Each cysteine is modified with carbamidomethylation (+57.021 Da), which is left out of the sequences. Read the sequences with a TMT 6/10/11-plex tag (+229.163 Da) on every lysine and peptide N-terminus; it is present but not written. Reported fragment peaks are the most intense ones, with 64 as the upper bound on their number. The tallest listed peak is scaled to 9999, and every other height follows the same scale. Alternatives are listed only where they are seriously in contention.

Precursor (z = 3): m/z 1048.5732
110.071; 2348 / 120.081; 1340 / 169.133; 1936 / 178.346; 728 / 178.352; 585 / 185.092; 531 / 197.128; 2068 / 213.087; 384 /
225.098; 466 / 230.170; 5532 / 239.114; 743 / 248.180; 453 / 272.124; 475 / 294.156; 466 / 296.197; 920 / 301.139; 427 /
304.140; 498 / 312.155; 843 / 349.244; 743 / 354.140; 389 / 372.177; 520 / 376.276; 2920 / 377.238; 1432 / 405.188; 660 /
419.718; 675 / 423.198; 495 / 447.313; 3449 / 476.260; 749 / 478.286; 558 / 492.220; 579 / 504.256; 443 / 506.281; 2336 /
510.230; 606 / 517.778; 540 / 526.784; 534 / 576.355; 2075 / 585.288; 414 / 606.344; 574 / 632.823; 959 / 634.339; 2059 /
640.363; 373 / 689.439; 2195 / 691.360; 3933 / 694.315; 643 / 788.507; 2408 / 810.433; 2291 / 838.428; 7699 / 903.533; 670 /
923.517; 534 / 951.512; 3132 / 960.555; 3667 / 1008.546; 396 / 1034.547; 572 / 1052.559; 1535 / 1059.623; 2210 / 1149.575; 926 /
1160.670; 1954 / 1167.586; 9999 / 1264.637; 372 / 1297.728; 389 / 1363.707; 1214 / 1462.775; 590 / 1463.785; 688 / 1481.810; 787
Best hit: FEQGFITDPVVLSPSHTVGDVLEAK
ID confidence: 0.99
Could also be: nothing close
Modifications: only the fixed ones
Monoisotopic mass: 3142.6956 Da
Mass error: +0.7 ppm
Observed mass: 3142.698 Da
Order taken from the database: L12-S13, P14-S15
Fragment annotation:
immonium H	110.071
immonium F	120.081
int(PV-CO)	169.133
int(SP)	185.092
int(PV)	197.128
int(DP)	213.087
int(SH)	225.098
whole tag	230.170
int(HT)	239.114
int(SPS)	272.124
int(PVV)	296.197
int(DPV)	312.155
a1	349.244
y1	376.276
b1	377.238
int(PSHT)	423.198
y2	447.313
a2	478.286
b2	506.281
y3	576.355
a3	606.344
b3	634.339
y10-H2O^2	640.363
y4	689.439
b4	691.360
y5	788.507
a5	810.433
b5	838.428
y6	903.533
a6	923.517
b6	951.512
y7	960.555
b7-H2O	1034.547
b7	1052.559
y8	1059.623
b8-H2O	1149.575
y9	1160.670
b8	1167.586
b9	1264.637
y10	1297.728
b10	1363.707
b11	1462.775
b11 isotope	1463.785
y12	1481.810

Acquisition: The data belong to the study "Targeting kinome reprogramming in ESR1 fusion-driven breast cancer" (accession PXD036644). The study's record names Homo sapiens and Mus musculus. The sample: material: patient-derived xenograft tumor; clinical group: ER-positive breast cancer; fraction: 05. Peptides were generated by digestion with trypsin. The instrument in this experiment was LTQ Orbitrap; ions were fragmented by HCD.